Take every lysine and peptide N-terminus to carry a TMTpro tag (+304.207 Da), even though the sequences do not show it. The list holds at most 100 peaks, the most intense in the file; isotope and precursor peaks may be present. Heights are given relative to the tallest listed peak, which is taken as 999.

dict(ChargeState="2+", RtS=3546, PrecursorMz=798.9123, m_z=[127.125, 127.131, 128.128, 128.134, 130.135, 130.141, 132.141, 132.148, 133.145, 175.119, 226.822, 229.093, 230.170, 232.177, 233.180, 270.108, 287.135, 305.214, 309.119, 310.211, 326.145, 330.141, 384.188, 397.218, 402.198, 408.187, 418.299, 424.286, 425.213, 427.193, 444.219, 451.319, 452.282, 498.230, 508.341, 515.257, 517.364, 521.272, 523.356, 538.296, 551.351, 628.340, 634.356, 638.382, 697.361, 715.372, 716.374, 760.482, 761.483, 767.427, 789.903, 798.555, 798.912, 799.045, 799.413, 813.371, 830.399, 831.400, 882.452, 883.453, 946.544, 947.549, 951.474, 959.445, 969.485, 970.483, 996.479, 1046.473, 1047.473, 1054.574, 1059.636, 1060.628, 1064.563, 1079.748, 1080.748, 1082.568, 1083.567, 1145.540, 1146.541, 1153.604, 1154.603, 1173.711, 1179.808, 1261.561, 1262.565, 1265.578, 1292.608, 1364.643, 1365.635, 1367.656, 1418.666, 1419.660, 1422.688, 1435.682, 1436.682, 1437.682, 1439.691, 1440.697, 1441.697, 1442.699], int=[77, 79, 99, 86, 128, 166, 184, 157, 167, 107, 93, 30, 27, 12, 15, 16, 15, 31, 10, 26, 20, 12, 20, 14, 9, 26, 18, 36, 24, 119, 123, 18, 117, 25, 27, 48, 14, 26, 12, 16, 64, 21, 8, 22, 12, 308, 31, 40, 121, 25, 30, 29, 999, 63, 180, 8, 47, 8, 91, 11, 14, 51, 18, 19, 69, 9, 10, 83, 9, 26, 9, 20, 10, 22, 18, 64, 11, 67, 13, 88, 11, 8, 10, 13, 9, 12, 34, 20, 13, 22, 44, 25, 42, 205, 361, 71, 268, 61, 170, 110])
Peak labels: y1 = 175.119, y4 = 444.219, y5 = 515.257, y6 = 628.340, y7 = 715.372, y8 = 830.399, y9 = 959.445, y10 = 1046.473, y11 = 1145.540, b1 = 452.282, b2 = 551.351, b3 = 638.382, b4 = 767.427, b5 = 882.452, b6 = 969.485, b7 = 1082.568, b8 = 1153.604, y3-NH3 = 330.141, y4-NH3 = 427.193, y5-NH3 = 498.230, y7-H2O = 697.361, y8-NH3 = 813.371, b6-H2O = 951.474, b7-H2O = 1064.563, a1 = 424.286, a2 = 523.356, a7 = 1054.574, precursor-H2O²⁺ = 789.903, precursor²⁺ = 798.912, int. PGD = 270.108, cleaved tag = 305.214, tag reporter = 127.125, tag reporter = 127.131, tag reporter = 128.128, tag reporter = 128.134, tag reporter = 130.135, tag reporter = 130.141, tag reporter = 132.141, tag reporter = 132.148, tag reporter = 133.145, y7 13C = 716.374, precursor²⁺ 13C = 799.413, y8 13C = 831.400, b5 13C = 883.453, b6 13C = 970.483, y10 13C = 1047.473, b7 13C = 1083.567, y11 13C = 1146.541, b8 13C = 1154.603
Top candidate: FVSEDSLAPGDR (confident, 99%)
Modifications: only the fixed ones; Elemental formula: C63[13C]7H110N16[15N]2O24; Backbone bonds with an ion: 9 of 11; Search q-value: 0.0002; Observed mass: 1595.810 Da; Residues whose order the peaks leave open: P9-D11

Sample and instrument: Biological source: Bdellovibrio bacteriovorus HD100. Protein cleavage by trypsin. Spectra from Orbitrap Fusion Lumos.